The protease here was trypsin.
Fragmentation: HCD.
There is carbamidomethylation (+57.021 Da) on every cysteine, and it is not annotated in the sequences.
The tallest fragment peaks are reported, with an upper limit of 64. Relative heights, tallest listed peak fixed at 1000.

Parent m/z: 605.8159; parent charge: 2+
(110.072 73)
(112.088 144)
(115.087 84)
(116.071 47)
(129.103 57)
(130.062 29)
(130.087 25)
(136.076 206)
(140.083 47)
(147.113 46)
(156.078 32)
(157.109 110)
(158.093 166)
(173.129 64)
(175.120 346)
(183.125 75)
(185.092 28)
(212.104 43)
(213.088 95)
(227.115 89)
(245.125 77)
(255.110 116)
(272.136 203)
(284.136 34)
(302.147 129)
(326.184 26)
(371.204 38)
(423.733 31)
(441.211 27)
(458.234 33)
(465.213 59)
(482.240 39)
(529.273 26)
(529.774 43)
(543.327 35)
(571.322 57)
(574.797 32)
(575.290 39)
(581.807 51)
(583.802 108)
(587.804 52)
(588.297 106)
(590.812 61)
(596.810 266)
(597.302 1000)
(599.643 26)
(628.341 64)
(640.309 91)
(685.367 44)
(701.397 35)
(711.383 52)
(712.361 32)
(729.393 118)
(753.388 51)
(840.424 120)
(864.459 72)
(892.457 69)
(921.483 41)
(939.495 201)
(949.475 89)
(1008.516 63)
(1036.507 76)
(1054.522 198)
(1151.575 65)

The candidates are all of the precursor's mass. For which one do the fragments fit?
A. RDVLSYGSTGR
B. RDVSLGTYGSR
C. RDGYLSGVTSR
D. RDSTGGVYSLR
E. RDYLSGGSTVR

Choice B (RDVSLGTYGSR).

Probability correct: 99%
Peak annotations:
mz,ion
112.088,imm R-NH3
136.076,imm Y
157.109,y1-H2O
158.093,y1-NH3
175.120,y1
245.125,y2-NH3
255.110,b2-NH3
272.136,b2
302.147,y3-NH3
371.204,b3
441.211,b4-NH3
458.234,b4
465.213,y4-NH3
482.240,y4
543.327,a5
571.322,b5
596.810,p-H2O^2+
597.302,p-NH3^2+
628.341,b6
640.309,y6
701.397,a7
711.383,b7-H2O
712.361,b7-NH3
729.393,b7
753.388,y7
840.424,y8
864.459,a8
892.457,b8
921.483,y9-H2O
939.495,y9
949.475,b9
1008.516,a10
1036.507,b10
1054.522,y10